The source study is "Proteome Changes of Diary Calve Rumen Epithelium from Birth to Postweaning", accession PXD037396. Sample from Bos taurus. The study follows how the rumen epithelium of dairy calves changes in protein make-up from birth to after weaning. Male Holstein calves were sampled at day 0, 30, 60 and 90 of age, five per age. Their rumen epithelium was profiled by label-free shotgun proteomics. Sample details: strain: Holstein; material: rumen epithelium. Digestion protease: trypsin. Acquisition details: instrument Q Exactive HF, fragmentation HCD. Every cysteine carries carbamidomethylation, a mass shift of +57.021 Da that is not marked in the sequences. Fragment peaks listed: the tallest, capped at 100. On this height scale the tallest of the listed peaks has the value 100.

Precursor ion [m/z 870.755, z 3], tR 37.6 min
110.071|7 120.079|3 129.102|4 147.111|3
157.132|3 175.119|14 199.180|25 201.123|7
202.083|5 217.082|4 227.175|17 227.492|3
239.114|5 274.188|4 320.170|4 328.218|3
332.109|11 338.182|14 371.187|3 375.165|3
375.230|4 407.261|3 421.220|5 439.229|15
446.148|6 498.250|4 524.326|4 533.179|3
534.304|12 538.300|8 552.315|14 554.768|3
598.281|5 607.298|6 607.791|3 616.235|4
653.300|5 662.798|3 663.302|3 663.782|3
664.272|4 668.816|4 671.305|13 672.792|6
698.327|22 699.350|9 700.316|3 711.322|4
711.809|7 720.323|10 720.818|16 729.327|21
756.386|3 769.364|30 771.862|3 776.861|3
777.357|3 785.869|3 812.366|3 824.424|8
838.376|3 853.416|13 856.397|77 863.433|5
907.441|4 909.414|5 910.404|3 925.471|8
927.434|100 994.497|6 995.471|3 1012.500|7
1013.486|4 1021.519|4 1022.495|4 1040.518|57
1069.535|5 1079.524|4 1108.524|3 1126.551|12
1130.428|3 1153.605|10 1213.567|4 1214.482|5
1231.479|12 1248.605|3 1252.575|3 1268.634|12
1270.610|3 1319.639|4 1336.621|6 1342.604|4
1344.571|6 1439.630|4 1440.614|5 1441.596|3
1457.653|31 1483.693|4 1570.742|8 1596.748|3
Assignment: LLTSHTGNTSNSEDILASACYTVR, probability 0.99
PTMs: only the fixed ones | Formula: C108H176N32O41S | Calculated mass: 2609.2391 Da | Explained intensity: 76% | Cleavages seen: 19 of 23 | Protein match: Plakophilin-1 (PKP1, Q28161) | Position in protein: 623-646 | Organism: Bos taurus | Observed mass: 2609.243 Da
Peak identities: y1 = 175.119 | y2 = 274.188 | y3 = 375.230 | y4 = 538.300 | y5 = 698.327 | y6 = 769.364 | y7 = 856.397 | y8 = 927.434 | y9 = 1040.518 | y10 = 1153.605 | y11 = 1268.634 | y12++ = 699.350 | b2 = 227.175 | b3 = 328.218 | b5 = 552.315 | b8 = 824.424 | b9 = 925.471 | b10 = 1012.500 | b11 = 1126.551 | b12 = 1213.567 | b12++ = 607.298 | b13 = 1342.604 | b14 = 1457.653 | b14++ = 729.327 | b15 = 1570.742 | b15++ = 785.869 | y7-H2O = 838.376 | y8-H2O = 909.414 | y8-NH3 = 910.404 | y9-H2O = 1022.495 | b5-H2O = 534.304 | b10-H2O = 994.497 | b10-NH3 = 995.471 | b10-NH3++ = 498.250 | b11-H2O = 1108.524 | b11-H2O++ = 554.768 | b12-H2O++ = 598.281 | b13-H2O++ = 662.798 | b13-NH3++ = 663.302 | b14-H2O = 1439.630 | b14-NH3 = 1440.614 | b14-H2O++ = 720.323 | b14-NH3++ = 720.818 | b15-H2O++ = 776.861 | b15-NH3++ = 777.357 | a2 = 199.180 | int TV = 201.123 | int SN = 202.083 | int SE = 217.082 | int HT = 239.114 | int SED = 332.109 | int LTSH = 439.229 | int NSED = 446.148 | immonium H = 110.071